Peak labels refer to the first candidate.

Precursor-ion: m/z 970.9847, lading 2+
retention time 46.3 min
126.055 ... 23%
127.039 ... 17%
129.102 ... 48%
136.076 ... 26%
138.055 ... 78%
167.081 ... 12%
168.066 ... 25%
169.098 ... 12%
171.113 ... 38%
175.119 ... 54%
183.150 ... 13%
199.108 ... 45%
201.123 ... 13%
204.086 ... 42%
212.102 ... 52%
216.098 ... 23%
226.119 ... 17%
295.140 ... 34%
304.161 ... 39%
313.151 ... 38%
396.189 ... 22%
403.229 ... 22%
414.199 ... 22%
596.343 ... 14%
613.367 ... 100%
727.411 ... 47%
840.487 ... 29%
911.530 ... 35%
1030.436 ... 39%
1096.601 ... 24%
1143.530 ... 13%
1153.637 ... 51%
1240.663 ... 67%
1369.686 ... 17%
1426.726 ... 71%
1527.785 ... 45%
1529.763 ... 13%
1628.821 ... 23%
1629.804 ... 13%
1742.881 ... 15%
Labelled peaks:
y1 175.12
y2 304.16
y3 403.23
y5 613.37
y6 727.41
y7 840.49
y8 911.53
y10 1096.60
y11 1153.64
y12 1240.66
y13 1369.69
y14 1426.73
y15 1527.79
y16 1628.82
y17 1742.88
b2 199.11
b3 313.15
b4 414.20
b11 1030.44
y5-17 596.34
b3-18 295.14
b4-18 396.19
a2 171.11
internal PN 212.10
internal NT 216.10
Rank 1: TPNTTGESGGQALNPLVER
Confidence: 99%
Explained intensity: 73% | Backbone bonds with an ion: 15 of 18 | Precursor neutral mass: 1939.955 Da | Peptide ends: one end was not made by the enzyme

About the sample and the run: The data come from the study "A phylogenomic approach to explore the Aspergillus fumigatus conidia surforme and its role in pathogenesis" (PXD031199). Sample details: material: conidial surface peptides (trypsin shaving); medium: potato dextrose agar. The protease here was trypsin. The spectra were recorded on Q Exactive HF.